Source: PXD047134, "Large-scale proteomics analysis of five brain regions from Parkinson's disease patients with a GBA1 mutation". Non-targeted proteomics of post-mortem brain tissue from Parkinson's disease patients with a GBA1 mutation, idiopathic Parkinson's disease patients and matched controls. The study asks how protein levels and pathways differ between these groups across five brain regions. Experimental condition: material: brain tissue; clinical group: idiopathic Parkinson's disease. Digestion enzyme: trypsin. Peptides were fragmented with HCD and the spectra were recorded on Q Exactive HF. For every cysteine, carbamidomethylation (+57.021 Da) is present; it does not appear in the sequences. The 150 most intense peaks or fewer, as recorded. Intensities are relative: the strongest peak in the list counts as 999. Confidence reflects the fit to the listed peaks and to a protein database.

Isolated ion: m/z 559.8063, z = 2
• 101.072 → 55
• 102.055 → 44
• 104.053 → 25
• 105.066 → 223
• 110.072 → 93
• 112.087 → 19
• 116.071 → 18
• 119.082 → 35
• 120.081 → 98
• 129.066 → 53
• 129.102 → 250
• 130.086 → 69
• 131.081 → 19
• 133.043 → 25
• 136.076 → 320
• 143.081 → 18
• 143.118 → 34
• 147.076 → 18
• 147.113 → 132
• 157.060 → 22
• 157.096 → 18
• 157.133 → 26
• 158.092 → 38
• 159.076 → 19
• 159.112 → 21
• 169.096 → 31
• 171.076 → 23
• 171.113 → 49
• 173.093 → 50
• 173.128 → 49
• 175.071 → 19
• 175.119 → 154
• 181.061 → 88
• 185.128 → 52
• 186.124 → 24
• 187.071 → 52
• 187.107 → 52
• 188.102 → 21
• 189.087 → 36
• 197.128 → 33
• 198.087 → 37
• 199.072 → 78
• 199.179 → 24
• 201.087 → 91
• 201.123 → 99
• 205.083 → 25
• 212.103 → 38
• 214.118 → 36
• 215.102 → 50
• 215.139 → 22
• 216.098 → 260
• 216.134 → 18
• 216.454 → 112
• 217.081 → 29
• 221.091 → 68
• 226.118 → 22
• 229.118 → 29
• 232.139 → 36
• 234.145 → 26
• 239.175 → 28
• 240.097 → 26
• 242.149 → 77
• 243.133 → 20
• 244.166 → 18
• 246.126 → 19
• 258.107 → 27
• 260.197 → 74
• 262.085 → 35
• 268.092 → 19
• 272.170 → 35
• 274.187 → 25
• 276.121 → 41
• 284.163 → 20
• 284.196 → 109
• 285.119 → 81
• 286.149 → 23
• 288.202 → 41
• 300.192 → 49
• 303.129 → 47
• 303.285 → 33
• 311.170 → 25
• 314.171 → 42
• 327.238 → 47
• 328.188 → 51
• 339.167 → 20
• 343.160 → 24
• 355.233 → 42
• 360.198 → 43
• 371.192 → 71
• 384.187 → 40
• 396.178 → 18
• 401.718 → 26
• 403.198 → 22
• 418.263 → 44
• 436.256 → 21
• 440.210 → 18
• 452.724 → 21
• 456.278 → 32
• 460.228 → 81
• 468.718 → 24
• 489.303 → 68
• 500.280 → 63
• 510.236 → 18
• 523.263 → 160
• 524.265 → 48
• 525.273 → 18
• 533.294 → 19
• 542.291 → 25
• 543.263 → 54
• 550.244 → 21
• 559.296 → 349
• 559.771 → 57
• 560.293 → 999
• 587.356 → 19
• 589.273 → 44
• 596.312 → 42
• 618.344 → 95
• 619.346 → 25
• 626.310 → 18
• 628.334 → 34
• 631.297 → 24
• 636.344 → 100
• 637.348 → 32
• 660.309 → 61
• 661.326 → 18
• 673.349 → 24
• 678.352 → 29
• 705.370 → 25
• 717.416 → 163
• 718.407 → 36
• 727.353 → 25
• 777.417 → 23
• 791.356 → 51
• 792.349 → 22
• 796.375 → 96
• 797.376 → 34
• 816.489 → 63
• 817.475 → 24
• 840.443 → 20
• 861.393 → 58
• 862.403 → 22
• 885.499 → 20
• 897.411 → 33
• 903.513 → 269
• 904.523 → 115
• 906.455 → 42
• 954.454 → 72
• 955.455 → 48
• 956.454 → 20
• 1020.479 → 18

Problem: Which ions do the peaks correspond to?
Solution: 147.11 y1 +K, 260.20 y2 +L, 418.26 y4 +GT, 489.30 y5 +A, 618.34 y6 +E, 717.42 y7 +V, 816.49 y8 +V, 903.51 y9 +S, 216.10 b2 +SQ, 303.13 b3 +S, 129.10 y1-H2O, 130.09 y1-NH3, 885.50 y9-H2O, 198.09 b2-H2O, 199.07 b2-NH3, 285.12 b3-H2O, 384.19 b4-H2O, 188.10 a2, 240.10 EAG-H2O internal, 258.11 EAG internal, 328.19 VVE internal, 101.07 immonium Q, 102.06 immonium E, 619.35 y6 13C, 904.52 y9 13C

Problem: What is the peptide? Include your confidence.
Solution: SQSVVEAGTLK (0.99)
Apparently also in the isolation window: YGTCIYQGR [z=2] - 175.12 y1, 221.09 b2, 232.14 y2, 360.20 y3, 523.26 y4, 636.34 y5, 796.38 y6